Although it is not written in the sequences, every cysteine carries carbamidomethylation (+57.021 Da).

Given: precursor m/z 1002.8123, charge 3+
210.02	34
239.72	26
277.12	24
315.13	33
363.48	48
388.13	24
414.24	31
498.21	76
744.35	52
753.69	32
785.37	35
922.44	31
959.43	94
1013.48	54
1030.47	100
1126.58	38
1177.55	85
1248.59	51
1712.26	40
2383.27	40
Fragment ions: 498.21 y3 +YCR | 744.35 y5 +FV | 959.43 y7 +SQ | 1030.47 y8 +A | 1177.55 y9 +F | 1248.59 y10 +A | 785.37 b8 | 1013.48 b10 +ID | 1126.58 b11 +L | 277.12 int. FE | 315.13 int. NEA
Possible peptides:
1. AAGLELDDIDLFEINEAFASQFVYCR [0.90]
Precursor mass error: +1.1 ppm
Share of listed intensity explained: 68%

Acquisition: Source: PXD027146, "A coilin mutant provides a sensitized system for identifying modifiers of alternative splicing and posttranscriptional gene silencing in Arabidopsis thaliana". The sample originates from Arabidopsis thaliana. The sample: strain: Col-0; material: seedlings; time: 2 weeks old. Enzyme: trypsin. Fragmentation was carried out by HCD, with Q Exactive as the instrument.